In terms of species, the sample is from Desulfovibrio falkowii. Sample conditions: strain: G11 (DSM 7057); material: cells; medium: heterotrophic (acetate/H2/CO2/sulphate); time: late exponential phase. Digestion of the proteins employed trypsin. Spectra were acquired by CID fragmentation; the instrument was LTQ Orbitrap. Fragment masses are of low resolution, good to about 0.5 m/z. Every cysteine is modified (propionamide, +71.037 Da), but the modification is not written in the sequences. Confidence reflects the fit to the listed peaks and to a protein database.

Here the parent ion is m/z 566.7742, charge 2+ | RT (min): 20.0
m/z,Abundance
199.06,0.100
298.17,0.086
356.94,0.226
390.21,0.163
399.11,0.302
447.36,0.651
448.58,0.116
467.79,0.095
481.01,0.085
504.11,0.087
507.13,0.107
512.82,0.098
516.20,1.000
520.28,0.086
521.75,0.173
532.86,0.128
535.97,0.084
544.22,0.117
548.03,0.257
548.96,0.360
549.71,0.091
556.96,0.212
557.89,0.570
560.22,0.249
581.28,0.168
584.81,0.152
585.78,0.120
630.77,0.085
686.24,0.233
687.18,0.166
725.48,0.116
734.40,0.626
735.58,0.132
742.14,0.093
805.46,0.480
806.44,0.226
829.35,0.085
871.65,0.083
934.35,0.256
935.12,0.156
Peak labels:
390.21 → y3 +QSR
447.36 → y4 +G
560.22 → y5 +L
734.40 → y6 +C
805.46 → y7 +A
934.35 → y8 +E
467.79 → y8^2
516.20 → y9^2 +P
199.06 → b2 +TP
399.11 → b4 +EA
686.24 → b6 +CL
557.89 → p-18^2
735.58 → y6 iso1
806.44 → y7 iso1
Ranking:
1. TPEACLGQSR, probability 0.99
Modified residues: only the fixed ones | Calculated mass: 1131.5343 Da | Mass error: -0.4 ppm | Cleavages seen: 7 of 9 | Observed mass: 1131.534 Da | Residues whose order the peaks leave open: Q8-R10